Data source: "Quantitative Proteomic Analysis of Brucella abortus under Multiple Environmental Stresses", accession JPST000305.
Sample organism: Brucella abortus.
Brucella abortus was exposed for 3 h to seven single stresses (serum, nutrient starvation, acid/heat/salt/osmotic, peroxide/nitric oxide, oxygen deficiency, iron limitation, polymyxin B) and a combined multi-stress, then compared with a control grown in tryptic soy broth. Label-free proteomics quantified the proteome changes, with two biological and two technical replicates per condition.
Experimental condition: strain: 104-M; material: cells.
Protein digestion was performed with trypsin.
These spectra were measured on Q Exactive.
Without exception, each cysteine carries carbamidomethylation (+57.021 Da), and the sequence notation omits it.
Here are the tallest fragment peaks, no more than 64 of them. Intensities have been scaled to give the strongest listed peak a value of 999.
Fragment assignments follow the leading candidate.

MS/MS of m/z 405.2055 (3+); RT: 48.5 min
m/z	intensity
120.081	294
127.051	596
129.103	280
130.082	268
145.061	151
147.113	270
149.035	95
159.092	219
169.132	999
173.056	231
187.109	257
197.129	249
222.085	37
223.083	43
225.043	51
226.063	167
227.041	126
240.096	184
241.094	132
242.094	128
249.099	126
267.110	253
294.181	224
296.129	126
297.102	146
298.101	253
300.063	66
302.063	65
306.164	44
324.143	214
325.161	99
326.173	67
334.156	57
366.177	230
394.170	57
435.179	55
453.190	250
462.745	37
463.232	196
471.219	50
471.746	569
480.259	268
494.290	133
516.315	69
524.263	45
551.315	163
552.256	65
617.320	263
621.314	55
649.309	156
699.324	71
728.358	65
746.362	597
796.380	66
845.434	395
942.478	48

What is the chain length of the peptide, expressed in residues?
The peptide has 10 residues.

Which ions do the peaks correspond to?
m/z 147.11: y1 +K
m/z 294.18: y2 +F
m/z 480.26: y3 +W
m/z 617.32: y4 +H
m/z 746.36: y5 +E
m/z 845.43: y6 +V
m/z 942.48: y7 +P
m/z 471.75: y7^2
m/z 173.06: b2 +GD
m/z 129.10: y1-H2O
m/z 463.23: y3-NH3
m/z 728.36: y5-H2O
m/z 462.75: y7-H2O^2
m/z 145.06: a2
m/z 326.17: int(PVE)
m/z 366.18: int(VEH)
m/z 435.18: int(EHW-H2O)
m/z 453.19: int(EHW)
m/z 552.26: int(VEHW)
m/z 649.31: int(PVEHW)
m/z 796.38: int(PVEHWF)
m/z 120.08: imm. F
m/z 159.09: imm. W

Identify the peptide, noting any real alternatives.
GDVPVEHWFK
Confidence in the match: 0.99

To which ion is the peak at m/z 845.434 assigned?
The signal at m/z 845.434 corresponds to y6, namely the last 6 residues (VEHWFK), charge 1+.

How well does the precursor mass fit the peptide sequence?
The error is +1.6 ppm relative to the theoretical m/z of 405.2049.